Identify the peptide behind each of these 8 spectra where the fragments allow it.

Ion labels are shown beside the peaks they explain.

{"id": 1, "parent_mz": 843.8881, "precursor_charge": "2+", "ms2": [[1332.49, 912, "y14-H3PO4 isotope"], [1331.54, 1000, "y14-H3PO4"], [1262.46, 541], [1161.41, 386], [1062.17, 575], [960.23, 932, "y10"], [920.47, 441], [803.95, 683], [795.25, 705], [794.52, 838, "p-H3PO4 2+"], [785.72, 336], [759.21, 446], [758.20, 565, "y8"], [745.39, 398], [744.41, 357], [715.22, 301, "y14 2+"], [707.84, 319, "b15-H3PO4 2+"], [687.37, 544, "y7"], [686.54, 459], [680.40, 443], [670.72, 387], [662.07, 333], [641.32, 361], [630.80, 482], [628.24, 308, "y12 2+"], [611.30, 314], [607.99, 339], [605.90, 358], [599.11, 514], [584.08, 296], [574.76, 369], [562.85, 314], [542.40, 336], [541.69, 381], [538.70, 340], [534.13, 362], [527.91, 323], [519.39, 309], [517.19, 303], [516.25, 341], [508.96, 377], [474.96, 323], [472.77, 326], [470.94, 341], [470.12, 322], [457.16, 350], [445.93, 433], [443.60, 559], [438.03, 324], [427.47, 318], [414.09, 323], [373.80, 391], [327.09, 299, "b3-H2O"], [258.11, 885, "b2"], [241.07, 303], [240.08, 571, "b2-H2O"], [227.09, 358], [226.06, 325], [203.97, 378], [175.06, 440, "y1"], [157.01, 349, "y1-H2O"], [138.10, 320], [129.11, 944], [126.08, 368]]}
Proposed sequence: KESSNT(+79.97)DSAGALGTLR, 0.40 / KES(+79.97)SNTDSAGALGTLR, 0.25 / KESS(+79.97)NTDSAGALGTLR, 0.25 / KESSNTDS(+79.97)AGALGTLR, 0.10

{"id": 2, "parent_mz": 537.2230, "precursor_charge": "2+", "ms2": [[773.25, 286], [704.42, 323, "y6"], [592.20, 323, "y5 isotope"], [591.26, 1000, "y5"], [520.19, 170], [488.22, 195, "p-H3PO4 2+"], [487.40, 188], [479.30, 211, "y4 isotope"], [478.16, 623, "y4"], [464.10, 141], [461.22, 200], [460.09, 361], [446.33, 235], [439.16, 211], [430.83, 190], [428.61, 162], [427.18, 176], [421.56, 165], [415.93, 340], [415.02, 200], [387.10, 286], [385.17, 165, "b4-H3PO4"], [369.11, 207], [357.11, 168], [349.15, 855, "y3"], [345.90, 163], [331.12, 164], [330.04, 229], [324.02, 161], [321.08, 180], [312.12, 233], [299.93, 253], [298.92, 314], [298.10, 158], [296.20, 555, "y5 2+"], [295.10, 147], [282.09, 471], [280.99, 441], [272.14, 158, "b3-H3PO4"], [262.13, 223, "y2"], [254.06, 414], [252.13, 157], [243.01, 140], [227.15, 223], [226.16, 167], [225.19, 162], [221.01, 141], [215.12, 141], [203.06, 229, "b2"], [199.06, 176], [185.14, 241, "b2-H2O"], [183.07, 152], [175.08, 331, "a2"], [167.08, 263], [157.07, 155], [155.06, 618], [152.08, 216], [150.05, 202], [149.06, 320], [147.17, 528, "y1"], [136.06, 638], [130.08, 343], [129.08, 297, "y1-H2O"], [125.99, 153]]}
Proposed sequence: DSS(+79.97)LLESDK, 0.95
PTMs: phosphorylation on S3 | Chemical formula: C40H69N10O22P | Bond coverage: 7 of 8 | Order not fixed by the main ion series: D1-S2

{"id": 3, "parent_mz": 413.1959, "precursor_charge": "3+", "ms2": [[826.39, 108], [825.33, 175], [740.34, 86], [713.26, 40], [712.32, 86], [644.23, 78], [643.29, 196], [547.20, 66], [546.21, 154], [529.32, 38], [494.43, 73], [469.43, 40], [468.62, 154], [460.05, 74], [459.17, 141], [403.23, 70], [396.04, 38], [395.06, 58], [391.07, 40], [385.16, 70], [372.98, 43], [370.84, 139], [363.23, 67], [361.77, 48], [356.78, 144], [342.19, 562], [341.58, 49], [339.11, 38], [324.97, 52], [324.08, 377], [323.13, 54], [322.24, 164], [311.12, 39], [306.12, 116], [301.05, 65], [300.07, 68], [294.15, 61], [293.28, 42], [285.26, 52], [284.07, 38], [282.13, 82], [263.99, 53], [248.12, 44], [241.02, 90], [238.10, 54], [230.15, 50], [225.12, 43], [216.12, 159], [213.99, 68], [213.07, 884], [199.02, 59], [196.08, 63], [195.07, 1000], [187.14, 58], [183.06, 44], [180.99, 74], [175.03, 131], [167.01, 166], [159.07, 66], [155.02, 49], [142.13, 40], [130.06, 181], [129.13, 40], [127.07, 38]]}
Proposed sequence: none found

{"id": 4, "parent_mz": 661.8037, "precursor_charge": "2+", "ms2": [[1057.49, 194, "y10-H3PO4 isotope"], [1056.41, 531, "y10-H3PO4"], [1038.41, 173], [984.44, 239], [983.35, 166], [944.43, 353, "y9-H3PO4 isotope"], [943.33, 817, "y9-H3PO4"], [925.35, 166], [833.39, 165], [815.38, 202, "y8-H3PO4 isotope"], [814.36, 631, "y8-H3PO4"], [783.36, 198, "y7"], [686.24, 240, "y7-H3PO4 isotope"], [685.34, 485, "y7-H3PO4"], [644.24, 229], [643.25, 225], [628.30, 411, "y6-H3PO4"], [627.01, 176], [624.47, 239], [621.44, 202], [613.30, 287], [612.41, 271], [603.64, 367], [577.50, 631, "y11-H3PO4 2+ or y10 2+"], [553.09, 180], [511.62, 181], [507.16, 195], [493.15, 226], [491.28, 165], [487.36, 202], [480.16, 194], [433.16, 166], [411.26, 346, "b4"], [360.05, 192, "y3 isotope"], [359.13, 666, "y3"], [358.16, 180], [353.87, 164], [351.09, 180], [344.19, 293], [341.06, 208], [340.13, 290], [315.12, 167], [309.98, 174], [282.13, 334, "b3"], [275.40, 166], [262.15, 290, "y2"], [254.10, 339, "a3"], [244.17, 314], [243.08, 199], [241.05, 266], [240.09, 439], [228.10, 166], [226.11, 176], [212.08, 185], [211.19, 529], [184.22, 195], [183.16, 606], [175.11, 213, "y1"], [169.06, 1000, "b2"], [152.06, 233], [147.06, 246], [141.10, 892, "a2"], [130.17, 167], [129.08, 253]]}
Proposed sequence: APLEEGSLS(+79.97)PSR, 0.90 / APLEEGS(+79.97)LSPSR, 0.10
PTMs: phosphorylation on S9 | Chemical formula: C52H88N15O23P | Bond coverage: 7 of 11 | Order not fixed by the main ion series: A1-P2, G6-S9

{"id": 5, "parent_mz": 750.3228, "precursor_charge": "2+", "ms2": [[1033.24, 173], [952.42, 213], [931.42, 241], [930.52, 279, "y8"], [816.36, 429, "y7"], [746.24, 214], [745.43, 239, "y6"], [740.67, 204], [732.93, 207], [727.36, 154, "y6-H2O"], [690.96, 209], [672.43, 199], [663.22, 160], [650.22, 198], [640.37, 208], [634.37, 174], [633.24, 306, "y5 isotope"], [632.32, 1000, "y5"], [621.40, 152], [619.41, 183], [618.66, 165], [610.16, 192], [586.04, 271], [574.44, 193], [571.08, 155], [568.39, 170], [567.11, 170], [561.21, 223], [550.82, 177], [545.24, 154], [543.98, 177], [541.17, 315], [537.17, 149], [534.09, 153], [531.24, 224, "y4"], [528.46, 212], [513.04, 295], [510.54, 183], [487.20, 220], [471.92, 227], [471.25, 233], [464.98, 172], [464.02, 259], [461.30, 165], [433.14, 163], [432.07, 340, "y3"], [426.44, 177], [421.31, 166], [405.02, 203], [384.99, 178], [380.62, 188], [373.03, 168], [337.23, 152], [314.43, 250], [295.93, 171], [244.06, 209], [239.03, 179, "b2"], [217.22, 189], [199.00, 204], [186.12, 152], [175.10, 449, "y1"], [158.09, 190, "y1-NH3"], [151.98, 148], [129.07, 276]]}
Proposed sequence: S(+79.97)ADSENALTVQER, 0.55 / SADS(+79.97)ENALTVQER, 0.45

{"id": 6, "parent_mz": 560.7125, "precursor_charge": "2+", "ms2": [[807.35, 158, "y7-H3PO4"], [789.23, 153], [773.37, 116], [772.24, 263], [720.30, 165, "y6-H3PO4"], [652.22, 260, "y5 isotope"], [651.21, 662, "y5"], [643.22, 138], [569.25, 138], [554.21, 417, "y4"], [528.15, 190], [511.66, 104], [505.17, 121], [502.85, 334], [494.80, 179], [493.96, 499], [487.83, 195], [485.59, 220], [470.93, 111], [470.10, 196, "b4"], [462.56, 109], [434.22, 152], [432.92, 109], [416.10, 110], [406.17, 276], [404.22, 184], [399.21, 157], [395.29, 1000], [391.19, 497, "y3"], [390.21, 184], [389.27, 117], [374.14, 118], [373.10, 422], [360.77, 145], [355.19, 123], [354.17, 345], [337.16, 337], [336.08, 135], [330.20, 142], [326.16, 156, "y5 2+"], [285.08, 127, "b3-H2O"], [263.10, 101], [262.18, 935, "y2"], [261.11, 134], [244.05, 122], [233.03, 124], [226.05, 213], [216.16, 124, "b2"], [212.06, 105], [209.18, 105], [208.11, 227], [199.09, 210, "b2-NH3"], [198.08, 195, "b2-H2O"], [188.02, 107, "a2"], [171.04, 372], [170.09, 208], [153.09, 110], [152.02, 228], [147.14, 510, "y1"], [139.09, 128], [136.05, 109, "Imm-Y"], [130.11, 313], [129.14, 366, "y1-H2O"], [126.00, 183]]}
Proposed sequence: QSSS(+79.97)PYEDK, 0.85 / QSS(+79.97)SPYEDK, 0.10
PTMs: phosphorylation on S4 | Chemical formula: C43H66N11O22P | Bond coverage: 6 of 8 | Order not fixed by the main ion series: Q1-S2, S3-S4

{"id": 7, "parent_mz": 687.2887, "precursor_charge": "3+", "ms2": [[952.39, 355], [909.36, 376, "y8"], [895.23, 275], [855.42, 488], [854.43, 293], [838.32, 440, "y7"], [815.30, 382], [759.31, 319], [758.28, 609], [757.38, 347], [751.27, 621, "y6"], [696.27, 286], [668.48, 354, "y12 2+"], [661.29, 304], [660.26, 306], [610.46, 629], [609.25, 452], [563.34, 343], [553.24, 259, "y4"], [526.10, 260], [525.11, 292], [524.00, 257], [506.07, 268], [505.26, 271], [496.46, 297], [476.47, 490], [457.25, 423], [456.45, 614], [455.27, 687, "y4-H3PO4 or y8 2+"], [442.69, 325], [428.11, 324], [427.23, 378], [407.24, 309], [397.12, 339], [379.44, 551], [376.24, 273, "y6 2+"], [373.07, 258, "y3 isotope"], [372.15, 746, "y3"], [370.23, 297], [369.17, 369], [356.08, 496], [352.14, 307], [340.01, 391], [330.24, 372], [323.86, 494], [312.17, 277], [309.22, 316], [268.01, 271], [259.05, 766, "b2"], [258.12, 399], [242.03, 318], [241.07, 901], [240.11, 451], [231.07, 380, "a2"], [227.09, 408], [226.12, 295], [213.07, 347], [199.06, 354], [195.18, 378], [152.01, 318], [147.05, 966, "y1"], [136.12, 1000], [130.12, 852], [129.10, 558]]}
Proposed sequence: EEVAS(+79.97)EPEEAASPTT(+79.97)PKK, 0.85 / EEVASEPEEAAS(+79.97)PTT(+79.97)PKK, 0.10
PTMs: phosphorylation on S5 and phosphorylation on T15 | Chemical formula: C80H132N20O39P2 | Bond coverage: 8 of 17 | Order not fixed by the main ion series: V3-E6, P7-A10, P13-T14, P16-K17

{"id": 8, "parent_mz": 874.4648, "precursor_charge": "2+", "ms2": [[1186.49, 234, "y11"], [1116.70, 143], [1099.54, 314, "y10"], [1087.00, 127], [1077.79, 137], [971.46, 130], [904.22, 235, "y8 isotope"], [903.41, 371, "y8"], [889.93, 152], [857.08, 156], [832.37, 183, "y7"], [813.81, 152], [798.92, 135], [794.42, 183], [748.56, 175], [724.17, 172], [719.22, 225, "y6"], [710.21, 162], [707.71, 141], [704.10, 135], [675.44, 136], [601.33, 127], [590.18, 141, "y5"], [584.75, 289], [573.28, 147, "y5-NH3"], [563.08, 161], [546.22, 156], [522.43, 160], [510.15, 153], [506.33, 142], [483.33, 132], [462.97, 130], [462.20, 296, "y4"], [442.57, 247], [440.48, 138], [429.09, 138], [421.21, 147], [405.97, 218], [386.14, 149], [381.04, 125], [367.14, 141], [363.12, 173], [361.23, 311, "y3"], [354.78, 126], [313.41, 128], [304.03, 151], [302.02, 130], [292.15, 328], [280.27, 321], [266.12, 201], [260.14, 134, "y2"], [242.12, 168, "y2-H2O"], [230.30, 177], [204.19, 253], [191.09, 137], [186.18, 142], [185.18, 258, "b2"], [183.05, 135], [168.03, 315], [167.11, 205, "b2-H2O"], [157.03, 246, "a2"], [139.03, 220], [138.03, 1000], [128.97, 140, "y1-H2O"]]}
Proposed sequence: ALS(+79.97)PLSPVAIEQTTLK, 0.80 / ALSPLS(+79.97)PVAIEQTTLK, 0.20

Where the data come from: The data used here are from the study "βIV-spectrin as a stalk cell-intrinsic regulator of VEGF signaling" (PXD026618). Sample source (organism): Mus musculus. MS used: Orbitrap Fusion Lumos. Low-resolution MS/MS; allow 0.5 m/z on fragment masses.